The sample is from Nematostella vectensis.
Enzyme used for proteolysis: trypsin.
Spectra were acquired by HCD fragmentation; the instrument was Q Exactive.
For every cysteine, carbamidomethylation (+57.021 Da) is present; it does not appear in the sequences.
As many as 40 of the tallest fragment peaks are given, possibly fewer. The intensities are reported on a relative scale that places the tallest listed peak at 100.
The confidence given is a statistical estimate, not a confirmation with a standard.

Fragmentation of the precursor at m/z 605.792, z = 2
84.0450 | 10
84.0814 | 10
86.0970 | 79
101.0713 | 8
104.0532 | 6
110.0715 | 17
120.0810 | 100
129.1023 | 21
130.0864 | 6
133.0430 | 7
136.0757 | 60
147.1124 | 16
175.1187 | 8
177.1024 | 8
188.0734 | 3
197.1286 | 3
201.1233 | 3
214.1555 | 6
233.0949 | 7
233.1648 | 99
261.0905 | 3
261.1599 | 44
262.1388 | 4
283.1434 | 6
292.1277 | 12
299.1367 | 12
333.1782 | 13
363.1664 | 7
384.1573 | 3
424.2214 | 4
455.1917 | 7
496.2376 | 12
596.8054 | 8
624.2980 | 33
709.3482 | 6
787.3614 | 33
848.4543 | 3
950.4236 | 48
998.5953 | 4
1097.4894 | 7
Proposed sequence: LFYYGAYADK
Confidence: 0.99
Modifications: none | Calculated mass: 1209.5706 Da | Bonds covered: 8 of 9 | Protein: Aldehyde dehydrogenase domain-containing protein (NEMVEDRAFT_v1g235302, A7SDD6) | Organism: Nematostella vectensis | Residues the ladder does not order: G5-A6
Fragment annotation:
84.0450 | 10 ?
84.0814 | 10 imm K-NH3
86.0970 | 79 imm L/I
101.0713 | 8 ?
104.0532 | 6 ?
110.0715 | 17 ?
120.0810 | 100 imm F
129.1023 | 21 y1-H2O
130.0864 | 6 y1-NH3
133.0430 | 7 ?
136.0757 | 60 imm Y
147.1124 | 16 y1
175.1187 | 8 ?
177.1024 | 8 ?
188.0734 | 3 ?
197.1286 | 3 ?
201.1233 | 3 ?
214.1555 | 6 ?
233.0949 | 7 ?
233.1648 | 99 a2
261.0905 | 3 ?
261.1599 | 44 b2
262.1388 | 4 y2
283.1434 | 6 ?
292.1277 | 12 internal YGA
299.1367 | 12 ?
333.1782 | 13 y3
363.1664 | 7 internal GAYA
384.1573 | 3 internal YYG
424.2214 | 4 b3
455.1917 | 7 internal YYGA
496.2376 | 12 y4
596.8054 | 8 ?
624.2980 | 33 y6
709.3482 | 6 ?
787.3614 | 33 y7
848.4543 | 3 ?
950.4236 | 48 y8
998.5953 | 4 ?
1097.4894 | 7 y9